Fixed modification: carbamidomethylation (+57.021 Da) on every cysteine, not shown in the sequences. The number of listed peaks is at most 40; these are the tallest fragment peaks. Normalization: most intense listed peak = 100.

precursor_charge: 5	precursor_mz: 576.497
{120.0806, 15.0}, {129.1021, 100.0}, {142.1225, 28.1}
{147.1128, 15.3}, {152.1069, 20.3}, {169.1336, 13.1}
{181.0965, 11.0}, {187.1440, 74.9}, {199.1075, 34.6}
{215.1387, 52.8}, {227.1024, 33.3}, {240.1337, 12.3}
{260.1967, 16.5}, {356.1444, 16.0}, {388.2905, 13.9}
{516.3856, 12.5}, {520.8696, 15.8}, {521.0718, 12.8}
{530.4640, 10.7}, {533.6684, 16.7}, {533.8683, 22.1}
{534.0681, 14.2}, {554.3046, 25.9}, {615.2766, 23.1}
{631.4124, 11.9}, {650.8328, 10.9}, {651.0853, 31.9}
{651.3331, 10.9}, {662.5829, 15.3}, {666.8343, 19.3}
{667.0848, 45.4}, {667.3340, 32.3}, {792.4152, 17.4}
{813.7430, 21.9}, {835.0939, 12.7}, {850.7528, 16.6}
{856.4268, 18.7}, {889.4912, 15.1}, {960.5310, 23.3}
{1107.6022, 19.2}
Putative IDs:
1. LTPEEIERM[Oxidation]VNDAEKFAEEDKKLK (90%)
Modified residues: oxidation on M9; Calculated mass: 2877.4430 Da; Protein match: Endoplasmic reticulum chaperone BiP (HSPA5, P11021); Location: 533-556; Protein's organism: Homo sapiens; Neutral mass: 2877.449 Da
Annotated peaks:
{120.0806, 15.0} [imm F], {129.1021, 100.0} [y1-H2O], {142.1225, 28.1} [unassigned]
{147.1128, 15.3} [y1], {152.1069, 20.3} [unassigned], {169.1336, 13.1} [unassigned]
{181.0965, 11.0} [unassigned], {187.1440, 74.9} [a2], {199.1075, 34.6} [unassigned]
{215.1387, 52.8} [b2], {227.1024, 33.3} [unassigned], {240.1337, 12.3} [unassigned]
{260.1967, 16.5} [y2], {356.1444, 16.0} [internal PEE], {388.2905, 13.9} [y3]
{516.3856, 12.5} [y4], {520.8696, 15.8} [unassigned], {521.0718, 12.8} [unassigned]
{530.4640, 10.7} [unassigned], {533.6684, 16.7} [y22 5+], {533.8683, 22.1} [y22 5+ M+1]
{534.0681, 14.2} [y22 5+ M+2], {554.3046, 25.9} [y9 2+], {615.2766, 23.1} [unassigned]
{631.4124, 11.9} [y5], {650.8328, 10.9} [unassigned], {651.0853, 31.9} [unassigned]
{651.3331, 10.9} [unassigned], {662.5829, 15.3} [unassigned], {666.8343, 19.3} [unassigned]
{667.0848, 45.4} [unassigned], {667.3340, 32.3} [unassigned], {792.4152, 17.4} [unassigned]
{813.7430, 21.9} [unassigned], {835.0939, 12.7} [unassigned], {850.7528, 16.6} [unassigned]
{856.4268, 18.7} [y21 3+], {889.4912, 15.1} [y7], {960.5310, 23.3} [y8]
{1107.6022, 19.2} [y9]

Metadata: The sample derives from Homo sapiens. Sample details: clinical group: histologically normal; time: fetal; material: testis; extract: basic reversed-phase peptide fractionation; method: basic reversed-phase fractionation, LTQ Orbitrap Elite; fraction: 06. Protease used: trypsin. Note that fragmentation was by HCD.